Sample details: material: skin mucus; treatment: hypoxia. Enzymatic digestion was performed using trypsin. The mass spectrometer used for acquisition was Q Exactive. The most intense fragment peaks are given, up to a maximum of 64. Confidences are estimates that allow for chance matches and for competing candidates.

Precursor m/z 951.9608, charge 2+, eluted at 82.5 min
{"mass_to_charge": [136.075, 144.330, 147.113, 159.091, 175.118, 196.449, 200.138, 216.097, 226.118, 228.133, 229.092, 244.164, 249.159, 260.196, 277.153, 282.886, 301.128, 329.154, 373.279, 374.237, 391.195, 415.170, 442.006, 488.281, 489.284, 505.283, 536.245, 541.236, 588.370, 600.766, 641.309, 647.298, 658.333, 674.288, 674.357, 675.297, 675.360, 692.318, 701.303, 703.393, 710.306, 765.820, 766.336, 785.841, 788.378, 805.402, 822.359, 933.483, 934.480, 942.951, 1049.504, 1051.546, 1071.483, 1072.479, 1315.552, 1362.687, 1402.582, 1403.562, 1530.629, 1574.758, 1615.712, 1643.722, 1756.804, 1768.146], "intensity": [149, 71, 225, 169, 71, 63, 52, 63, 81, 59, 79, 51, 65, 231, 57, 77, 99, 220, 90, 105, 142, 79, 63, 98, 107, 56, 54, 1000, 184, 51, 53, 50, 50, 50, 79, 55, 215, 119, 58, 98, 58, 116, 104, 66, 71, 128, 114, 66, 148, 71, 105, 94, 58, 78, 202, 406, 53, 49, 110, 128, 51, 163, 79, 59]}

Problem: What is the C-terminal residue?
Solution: The residue is lysine (K).

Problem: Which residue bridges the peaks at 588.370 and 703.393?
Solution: Subtraction gives 115.023, which matches the residue mass of aspartate (D) (115.027).

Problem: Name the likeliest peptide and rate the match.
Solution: GRDPDPQSFAEDSQLLK
Confidence in the match: secure, 99%

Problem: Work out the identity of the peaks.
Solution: 147.11: y(1) | 216.10: int(QS) | 226.12: int(PQ) | 260.20: y(2) | 329.15: b(3) | 373.28: y(3) | 536.25: b(10)²⁺ | 541.24: b(5) | 588.37: y(5) | 600.77: b(11)²⁺ | 703.39: y(6) | 765.82: b(14)²⁺ | 766.34: b(7) | 822.36: b(15)²⁺ | 942.95: p-H2O²⁺ | 1071.48: b(10) | 1315.55: b(12) | 1362.69: y(12) | 1402.58: b(13) | 1530.63: b(14) | 1574.76: y(14) | 1643.72: b(15) | 1756.80: b(16)

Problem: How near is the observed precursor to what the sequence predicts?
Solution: Against the calculated m/z of 951.9632, the error is -2.6 ppm.

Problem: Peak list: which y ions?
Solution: y1, y2, y3, y5, y6, y12 and y14.